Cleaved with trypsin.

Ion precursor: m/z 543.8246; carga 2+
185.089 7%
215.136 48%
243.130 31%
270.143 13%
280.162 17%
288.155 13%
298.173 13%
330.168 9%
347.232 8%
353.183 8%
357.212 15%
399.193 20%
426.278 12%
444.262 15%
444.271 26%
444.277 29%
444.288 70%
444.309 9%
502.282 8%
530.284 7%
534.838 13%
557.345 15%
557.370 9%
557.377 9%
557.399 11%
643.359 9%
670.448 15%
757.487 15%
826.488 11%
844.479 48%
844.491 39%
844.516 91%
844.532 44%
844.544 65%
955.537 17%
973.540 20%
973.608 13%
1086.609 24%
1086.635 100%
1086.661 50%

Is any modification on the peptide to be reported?
None to report.

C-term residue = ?
Lysine [K].

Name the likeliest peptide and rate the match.
IESSLLPSLK - 0.99

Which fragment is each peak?
- a2, 215.136
- b2, 243.130
- internal SSL, 288.155
- b3, 330.168
- y3, 347.232
- b4-H2O, 399.193
- y4-H2O, 426.278
- y4, 444.277
- b5, 530.284
- y5, 557.370
- b6, 643.359
- y6, 670.448
- y7, 757.487
- y8-H2O, 826.488
- y8, 844.516
- y9-H2O, 955.537
- y9, 973.540
- p, 1086.635

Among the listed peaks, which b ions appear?
b2, b3, b5 and b6.

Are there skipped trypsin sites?
No missed cleavages.